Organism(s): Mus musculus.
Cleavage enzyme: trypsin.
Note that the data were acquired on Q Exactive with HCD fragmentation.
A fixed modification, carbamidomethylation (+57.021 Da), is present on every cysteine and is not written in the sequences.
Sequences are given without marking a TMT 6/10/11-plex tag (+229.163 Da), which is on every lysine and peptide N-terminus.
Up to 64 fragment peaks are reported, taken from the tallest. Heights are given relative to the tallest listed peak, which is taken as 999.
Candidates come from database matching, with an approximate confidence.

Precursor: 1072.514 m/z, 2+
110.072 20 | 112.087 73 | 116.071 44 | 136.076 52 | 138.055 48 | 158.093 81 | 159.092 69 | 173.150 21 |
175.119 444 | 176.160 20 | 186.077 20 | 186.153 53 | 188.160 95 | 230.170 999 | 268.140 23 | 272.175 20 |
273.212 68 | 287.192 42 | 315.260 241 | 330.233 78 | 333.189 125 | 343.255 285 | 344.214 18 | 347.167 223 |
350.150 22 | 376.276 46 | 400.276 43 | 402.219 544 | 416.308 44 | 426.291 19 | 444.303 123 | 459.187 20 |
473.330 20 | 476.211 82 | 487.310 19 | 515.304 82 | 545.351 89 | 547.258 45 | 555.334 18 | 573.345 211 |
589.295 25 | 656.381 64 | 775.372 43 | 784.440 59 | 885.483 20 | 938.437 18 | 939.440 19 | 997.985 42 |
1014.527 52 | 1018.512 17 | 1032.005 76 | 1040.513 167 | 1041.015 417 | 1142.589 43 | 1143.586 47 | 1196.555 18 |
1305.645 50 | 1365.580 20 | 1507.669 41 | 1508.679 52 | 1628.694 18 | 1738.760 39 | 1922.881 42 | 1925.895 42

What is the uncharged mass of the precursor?
Computed: 2143.013 Da. Method: (m/z − 1.00728) × 2.

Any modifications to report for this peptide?
Yes, modified as follows: oxidation on M4.

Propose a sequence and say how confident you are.
- LTEM[Oxidation]QTEQYWIEGDR: firm

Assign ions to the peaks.
112.087 (immonium R-NH3), 136.076 (immonium Y), 158.093 (y1-NH3), 159.092 (immonium W), 175.119 (y1), 230.170 (tag ion), 315.260 (a1), 343.255 (b1), 347.167 (y3), 416.308 (a2), 426.291 (b2-H2O), 444.303 (b2), 459.187 (y4-NH3), 476.211 (y4), 545.351 (a3), 555.334 (b3-H2O), 573.345 (b3), 589.295 (y5), 656.381 (b4-CH4SO), 775.372 (y6), 784.440 (b5-CH4SO), 885.483 (b6-CH4SO), 938.437 (y7), 939.440 (y7 iso1), 1014.527 (b7-CH4SO), 1040.513 (precursor-CH4SO^2), 1142.589 (b8-CH4SO), 1143.586 (b8-CH4SO iso1), 1305.645 (b9-CH4SO)

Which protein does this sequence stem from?
AFG1-like ATPase (Afg1l, Q3V384), residues 463 to 477.

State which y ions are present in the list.
y1, y3, y4, y5, y6 and y7.

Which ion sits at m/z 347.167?
m/z 347.167 = y3; the last 3 residues (GDR), charge 1+.

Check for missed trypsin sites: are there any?
Count: 0.